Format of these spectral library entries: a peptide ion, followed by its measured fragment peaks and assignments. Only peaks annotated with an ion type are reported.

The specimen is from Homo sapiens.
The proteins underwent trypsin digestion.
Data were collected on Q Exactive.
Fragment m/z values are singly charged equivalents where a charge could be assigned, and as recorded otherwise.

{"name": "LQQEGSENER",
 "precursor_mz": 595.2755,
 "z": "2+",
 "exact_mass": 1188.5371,
 "peaks": [[175.118, 2, "y1+"], [225.123, 9, "b2-NH3+"], [240.098, 3, "QE-H2O internal"], [242.150, 30, "b2+"], [257.123, 4, "QQ internal"], [258.107, 2, "QE internal"], [346.154, 3, "y6++"], [418.204, 6, "y3+"], [634.279, 5, "y5+"], [691.300, 31, "y6+"], [820.341, 38, "y7+"], [930.395, 17, "y8-H2O+"], [931.381, 11, "y8-NH3+"], [948.401, 100, "y8+"], [1058.453, 21, "y9-H2O+"], [1059.435, 12, "y9-NH3+"]]}
Probability correct: 99%

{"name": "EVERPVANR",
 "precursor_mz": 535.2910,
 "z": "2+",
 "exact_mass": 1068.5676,
 "peaks": [[175.119, 5, "y1+"], [201.123, 2, "a2+"], [211.106, 1, "b2-H2O+"], [356.713, 3, "y6++"], [514.261, 1, "b4+"], [556.319, 7, "y5+"], [824.440, 3, "y7-NH3+"], [895.458, 2, "b8+"], [940.528, 3, "y8+"], [1069.572, 100, "p+"]]}
Probability correct: 99%